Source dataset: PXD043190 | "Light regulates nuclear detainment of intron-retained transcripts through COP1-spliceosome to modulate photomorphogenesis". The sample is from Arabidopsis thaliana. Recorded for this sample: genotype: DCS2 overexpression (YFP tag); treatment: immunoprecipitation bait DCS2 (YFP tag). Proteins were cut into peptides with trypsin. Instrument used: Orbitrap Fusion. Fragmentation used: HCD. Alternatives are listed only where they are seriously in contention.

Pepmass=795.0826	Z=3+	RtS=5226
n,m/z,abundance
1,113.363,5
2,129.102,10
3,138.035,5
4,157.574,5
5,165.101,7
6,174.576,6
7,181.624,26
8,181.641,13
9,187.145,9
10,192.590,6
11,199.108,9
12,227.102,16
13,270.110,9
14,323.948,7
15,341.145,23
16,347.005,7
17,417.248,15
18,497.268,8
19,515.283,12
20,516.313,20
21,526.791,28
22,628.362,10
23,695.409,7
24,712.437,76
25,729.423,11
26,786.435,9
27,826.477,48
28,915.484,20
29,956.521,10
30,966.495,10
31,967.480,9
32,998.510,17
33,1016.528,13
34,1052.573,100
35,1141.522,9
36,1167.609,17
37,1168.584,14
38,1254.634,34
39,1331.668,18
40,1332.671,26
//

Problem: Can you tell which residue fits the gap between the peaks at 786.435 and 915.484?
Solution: The difference is 129.049, which corresponds to glutamate (E), residue mass 129.043.

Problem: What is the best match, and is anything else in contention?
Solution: GLKDTITGETLSDPENPVVLER
Posterior probability: 99%

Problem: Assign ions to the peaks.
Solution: 417.25 y3, 516.31 y4, 712.44 y6, 826.48 y7, 1052.57 y9, 526.79 y9^2, 1167.61 y10, 1254.63 y11, 515.28 b5, 628.36 b6, 729.42 b7, 786.44 b8, 915.48 b9, 1016.53 b10, 1331.67 b13, 695.41 y6-17, 199.11 b4-17^2, 497.27 b5-18, 998.51 b10-18, 227.10 internal-PE, 341.15 internal-PEN, 1332.67 b13 M+1

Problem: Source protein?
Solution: Elongation factor G, chloroplastic (CPEFG, Q9SI75), residues 466 to 487 (other genes whose proteins hold it: 3).

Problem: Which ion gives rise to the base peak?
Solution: Peak m/z 1052.573 -> y9: the last 9 residues (PENPVVLER), charge 1+.

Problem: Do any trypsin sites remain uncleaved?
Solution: 1 in total, after K3.

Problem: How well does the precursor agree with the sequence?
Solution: Error -0.8 ppm vs. calculated m/z 795.0832.